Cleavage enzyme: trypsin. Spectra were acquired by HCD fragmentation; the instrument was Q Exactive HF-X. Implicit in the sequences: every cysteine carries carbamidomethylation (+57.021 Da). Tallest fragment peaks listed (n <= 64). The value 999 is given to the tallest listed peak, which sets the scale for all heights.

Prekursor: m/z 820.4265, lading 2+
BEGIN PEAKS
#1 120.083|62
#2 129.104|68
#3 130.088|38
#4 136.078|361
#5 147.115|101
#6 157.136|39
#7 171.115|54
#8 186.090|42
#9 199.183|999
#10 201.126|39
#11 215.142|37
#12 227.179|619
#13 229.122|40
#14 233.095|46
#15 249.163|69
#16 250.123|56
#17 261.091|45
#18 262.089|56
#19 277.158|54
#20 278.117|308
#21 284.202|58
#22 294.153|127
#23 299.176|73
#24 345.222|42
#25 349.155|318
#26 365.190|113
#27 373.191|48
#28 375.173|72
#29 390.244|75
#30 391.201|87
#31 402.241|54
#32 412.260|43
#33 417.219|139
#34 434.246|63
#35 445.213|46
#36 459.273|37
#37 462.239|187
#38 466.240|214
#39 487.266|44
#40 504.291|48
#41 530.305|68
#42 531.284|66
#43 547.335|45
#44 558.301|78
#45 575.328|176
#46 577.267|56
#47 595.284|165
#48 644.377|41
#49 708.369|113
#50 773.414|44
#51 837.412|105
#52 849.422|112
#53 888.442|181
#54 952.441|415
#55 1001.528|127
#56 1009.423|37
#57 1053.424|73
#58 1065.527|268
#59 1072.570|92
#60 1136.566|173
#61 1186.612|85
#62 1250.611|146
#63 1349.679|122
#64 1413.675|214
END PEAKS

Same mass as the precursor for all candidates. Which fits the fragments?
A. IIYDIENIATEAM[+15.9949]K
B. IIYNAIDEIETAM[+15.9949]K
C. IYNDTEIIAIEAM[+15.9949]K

B: IIYNAIDEIETAM[+15.9949]K. b and y ions that find a matching peak: 8 for A, 16 for B and 5 for C.

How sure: confident, 99%
Fragment annotation:
  129.104 y1-H2O
  130.088 y1-NH3
  136.078 imm(Y)
  147.115 y1
  186.090 NA internal
  199.183 a2
  201.126 ID-CO internal
  227.179 b2
  229.122 ID internal
  249.163 IY-CO internal
  250.123 YN-CO internal
  277.158 IY internal
  278.117 YN internal
  294.153 y2
  299.176 NAI internal
  349.155 YNA internal
  365.190 y3
  390.244 b3
  391.201 IYN internal
  402.241 y4-CH4SO
  462.239 IYNA internal
  466.240 y4
  487.266 b4-NH3
  504.291 b4
  531.284 y5-CH4SO
  547.335 a5
  558.301 b5-NH3
  575.328 b5
  577.267 y5-H2O
  595.284 y5
  708.369 y6
  773.414 y7-CH4SO
  837.412 y7
  888.442 y8-CH4SO
  952.441 y8
  1001.528 y9-CH4SO
  1065.527 y9
  1072.570 y10-CH4SO
  1136.566 y10
  1186.612 y11-CH4SO
  1250.611 y11
  1349.679 y12-CH4SO
  1413.675 y12